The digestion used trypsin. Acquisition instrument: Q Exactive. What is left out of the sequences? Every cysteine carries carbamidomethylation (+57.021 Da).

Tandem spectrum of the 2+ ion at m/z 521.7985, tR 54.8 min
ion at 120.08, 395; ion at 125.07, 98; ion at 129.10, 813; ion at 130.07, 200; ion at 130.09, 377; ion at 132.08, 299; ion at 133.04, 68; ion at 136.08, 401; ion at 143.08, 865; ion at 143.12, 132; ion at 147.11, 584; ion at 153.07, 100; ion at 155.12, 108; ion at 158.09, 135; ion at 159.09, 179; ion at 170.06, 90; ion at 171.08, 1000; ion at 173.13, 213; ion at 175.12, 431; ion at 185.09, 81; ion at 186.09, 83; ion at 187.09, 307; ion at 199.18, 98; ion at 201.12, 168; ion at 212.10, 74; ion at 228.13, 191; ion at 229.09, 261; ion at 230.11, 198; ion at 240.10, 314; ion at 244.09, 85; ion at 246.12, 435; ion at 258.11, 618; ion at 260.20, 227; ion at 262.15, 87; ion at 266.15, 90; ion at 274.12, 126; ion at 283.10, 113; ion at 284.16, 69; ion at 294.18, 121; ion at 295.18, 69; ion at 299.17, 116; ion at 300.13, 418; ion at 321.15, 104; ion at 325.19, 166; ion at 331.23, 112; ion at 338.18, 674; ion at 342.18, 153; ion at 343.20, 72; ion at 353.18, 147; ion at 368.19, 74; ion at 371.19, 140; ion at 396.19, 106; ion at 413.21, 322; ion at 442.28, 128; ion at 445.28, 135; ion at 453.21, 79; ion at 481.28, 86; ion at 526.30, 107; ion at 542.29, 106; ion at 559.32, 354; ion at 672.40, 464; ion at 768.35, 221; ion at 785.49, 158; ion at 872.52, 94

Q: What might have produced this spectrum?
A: EQILQQVGK, probability 95%

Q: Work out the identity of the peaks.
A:
mz,ion
147.11,y1
559.32,y5
672.40,y6
785.49,y7
258.11,b2
371.19,b3
129.10,y1-H2O
130.09,y1-NH3
542.29,y5-NH3
240.10,b2-H2O
353.18,b3-H2O
230.11,a2
343.20,a3
413.21,QQVG internal

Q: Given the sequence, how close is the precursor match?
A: Referenced to the computed m/z of 521.7982, the error is +0.6 ppm.

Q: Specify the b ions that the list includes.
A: b2 and b3.

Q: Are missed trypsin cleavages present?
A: There are none.

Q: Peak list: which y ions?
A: y1, y5, y6 and y7.